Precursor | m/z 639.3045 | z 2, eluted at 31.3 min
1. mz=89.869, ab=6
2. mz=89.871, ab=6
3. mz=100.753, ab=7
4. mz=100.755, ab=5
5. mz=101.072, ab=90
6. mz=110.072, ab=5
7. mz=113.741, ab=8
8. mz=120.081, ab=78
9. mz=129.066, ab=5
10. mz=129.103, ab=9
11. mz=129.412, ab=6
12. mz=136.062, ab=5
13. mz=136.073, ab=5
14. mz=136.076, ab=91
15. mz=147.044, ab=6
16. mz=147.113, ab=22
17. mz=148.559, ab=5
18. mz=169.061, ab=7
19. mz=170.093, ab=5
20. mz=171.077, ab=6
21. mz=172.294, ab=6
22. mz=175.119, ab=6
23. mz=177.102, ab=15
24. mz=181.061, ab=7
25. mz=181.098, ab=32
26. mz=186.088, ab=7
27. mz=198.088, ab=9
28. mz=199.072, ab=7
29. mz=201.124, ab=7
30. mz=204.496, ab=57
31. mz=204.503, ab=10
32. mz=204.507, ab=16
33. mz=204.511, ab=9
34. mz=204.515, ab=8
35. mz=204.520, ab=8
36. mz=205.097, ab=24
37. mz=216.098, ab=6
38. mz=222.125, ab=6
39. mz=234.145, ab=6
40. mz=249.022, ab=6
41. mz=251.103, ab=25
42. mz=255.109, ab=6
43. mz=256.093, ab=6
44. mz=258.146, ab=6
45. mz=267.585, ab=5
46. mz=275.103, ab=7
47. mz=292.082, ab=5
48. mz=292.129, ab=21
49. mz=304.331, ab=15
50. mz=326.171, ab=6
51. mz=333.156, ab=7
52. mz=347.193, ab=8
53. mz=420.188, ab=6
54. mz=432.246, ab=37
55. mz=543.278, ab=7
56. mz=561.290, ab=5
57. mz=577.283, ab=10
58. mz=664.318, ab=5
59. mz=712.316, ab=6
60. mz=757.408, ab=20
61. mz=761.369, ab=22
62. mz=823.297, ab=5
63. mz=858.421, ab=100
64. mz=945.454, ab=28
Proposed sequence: FGQSPPSTEAEK
Chance of being right: 0.99
Mods: none
Chemical formula: C55H84N14O21
Theoretical neutral mass: 1276.5935 Da
Error: +0.7 ppm
Backbone bonds with an ion: 8 of 11
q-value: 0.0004
Observed mass: 1276.594 Da
Interpreted peaks:
858.42: y8
101.07: imm Q
120.08: imm F
945.45: y9
205.10: b2
761.37: y7
147.11: y1
177.10: a2
577.28: y5
129.10: y1-H2O
347.19: y3
333.16: b3
420.19: b4
258.15: y2-H2O
664.32: y6

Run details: Enzyme used for proteolysis: trypsin. Source instrument: Q Exactive.